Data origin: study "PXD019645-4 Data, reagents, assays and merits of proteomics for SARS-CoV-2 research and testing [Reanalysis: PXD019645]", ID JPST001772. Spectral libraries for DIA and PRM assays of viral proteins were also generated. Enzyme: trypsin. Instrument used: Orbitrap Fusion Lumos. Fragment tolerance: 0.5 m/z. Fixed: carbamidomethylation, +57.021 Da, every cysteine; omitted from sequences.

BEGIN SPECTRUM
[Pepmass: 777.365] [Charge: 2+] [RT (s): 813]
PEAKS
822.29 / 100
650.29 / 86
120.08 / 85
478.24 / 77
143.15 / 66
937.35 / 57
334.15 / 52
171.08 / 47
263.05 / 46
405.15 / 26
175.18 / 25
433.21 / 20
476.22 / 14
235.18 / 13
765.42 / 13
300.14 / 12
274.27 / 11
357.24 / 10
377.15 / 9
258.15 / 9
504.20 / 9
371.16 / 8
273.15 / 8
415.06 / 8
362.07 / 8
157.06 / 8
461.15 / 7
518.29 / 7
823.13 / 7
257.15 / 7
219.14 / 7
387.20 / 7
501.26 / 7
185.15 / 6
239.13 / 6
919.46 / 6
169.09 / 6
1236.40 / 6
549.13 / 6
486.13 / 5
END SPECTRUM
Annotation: y8 (822.29), y6 (650.29), imm(F) (120.08), y4 (478.24), a2 (143.15), y9 (937.35), b2 (171.08), a4 (405.15), y1 (175.18), b4 (433.21), a5 (476.22), y7 (765.42), b3-H2O (300.14), y2 (274.27), b5 (504.20), b4-H2O (415.06), y1-H2O (157.06), y4-NH3 (461.15), y8 M+1 (823.13), y2-NH3 (257.15), y9-H2O (919.46), y12 (1236.40), b5-H2O (486.13)
Hits:
  AVFDALDGDGDGFVR 99%
Monoisotopic mass: 1552.7158 Da; Share of listed intensity explained: 77%; Backbone bonds with an ion: 11 of 14; Observed mass: 1552.715 Da; Residues the ladder does not order: A1-V2, G10-D11, G12-F13